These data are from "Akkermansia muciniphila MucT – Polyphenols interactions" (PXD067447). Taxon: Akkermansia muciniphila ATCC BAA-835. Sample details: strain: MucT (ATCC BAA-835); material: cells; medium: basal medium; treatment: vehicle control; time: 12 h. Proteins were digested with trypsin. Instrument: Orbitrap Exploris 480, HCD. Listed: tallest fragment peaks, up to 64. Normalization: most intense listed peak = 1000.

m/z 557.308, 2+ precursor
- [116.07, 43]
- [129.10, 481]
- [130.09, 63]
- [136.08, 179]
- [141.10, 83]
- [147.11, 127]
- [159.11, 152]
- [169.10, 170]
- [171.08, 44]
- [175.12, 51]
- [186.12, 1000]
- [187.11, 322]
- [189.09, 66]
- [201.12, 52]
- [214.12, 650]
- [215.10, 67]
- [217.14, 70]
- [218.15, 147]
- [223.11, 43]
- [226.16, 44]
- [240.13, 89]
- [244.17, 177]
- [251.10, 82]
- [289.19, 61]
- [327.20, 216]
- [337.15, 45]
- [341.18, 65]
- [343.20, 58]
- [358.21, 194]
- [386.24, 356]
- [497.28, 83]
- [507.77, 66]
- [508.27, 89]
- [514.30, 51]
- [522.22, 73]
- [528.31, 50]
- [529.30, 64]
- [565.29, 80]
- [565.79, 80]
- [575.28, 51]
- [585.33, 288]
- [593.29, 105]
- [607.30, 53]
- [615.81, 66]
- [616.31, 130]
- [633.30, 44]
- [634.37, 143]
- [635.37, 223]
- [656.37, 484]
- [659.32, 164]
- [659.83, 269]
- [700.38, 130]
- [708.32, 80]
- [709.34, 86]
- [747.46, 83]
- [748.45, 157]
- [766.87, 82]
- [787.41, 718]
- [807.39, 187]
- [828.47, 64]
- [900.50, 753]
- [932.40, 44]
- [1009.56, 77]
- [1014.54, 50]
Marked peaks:
147.11 → y1 +K
244.17 → y2 +P
358.21 → y3 +N
528.31 → y5 +GI
585.33 → y6 +G
656.37 → y7 +A
787.41 → y8 +M
900.50 → y9 +I
214.12 → b2 +NV
327.20 → b3 +I
129.10 → y1-H2O
130.09 → y1-NH3
226.16 → y2-H2O
341.18 → y3-NH3
186.12 → a2
Call: NVIMAGGINPK, probability 0.99
Modifications: none; Elemental formula: C48H84N14O14S; Monoisotopic mass: 1112.6012 Da; Explained intensity: 51%; Bonds covered: 8 of 10; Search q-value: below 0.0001; Protein match: DUF1009 domain-containing protein (Amuc_0884, B2UQI2); Order not shown by the fragments: N1-V2, G7-I8
Likely also present: VKDYSVDVSTDGEKWQPAAK/4 at m/z 556.53, with y2 218.15, y3 289.19, b3 343.20, y4 386.24, y5 514.30, b5 593.29, y6 700.38, b7 807.39, y7 828.47, y9 1014.54